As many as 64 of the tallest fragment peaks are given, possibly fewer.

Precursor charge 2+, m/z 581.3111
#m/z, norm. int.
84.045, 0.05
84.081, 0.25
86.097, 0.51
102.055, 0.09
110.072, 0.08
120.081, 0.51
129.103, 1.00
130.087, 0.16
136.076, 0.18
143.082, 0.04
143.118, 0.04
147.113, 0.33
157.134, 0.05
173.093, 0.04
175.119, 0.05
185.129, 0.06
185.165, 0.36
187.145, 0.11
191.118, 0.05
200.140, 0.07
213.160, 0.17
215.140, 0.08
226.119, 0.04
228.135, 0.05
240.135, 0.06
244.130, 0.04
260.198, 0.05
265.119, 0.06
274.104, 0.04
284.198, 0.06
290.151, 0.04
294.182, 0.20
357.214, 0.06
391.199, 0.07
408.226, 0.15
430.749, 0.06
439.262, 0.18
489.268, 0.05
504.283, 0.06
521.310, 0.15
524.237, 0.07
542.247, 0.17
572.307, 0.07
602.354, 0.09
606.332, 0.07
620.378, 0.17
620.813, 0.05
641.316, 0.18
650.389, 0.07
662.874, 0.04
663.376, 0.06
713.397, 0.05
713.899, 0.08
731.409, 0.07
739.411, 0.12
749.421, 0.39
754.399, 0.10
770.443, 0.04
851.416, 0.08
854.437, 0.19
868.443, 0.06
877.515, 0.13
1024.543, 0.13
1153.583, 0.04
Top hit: no peptide assigned

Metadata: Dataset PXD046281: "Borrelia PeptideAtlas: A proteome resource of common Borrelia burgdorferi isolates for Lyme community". Sampled organism(s): Borreliella burgdorferi. Recorded for this sample: run type: fraction series; strain: B31-5A4; extract: total proteome, high pH reversed-phase fractionation; fraction: fraction 3.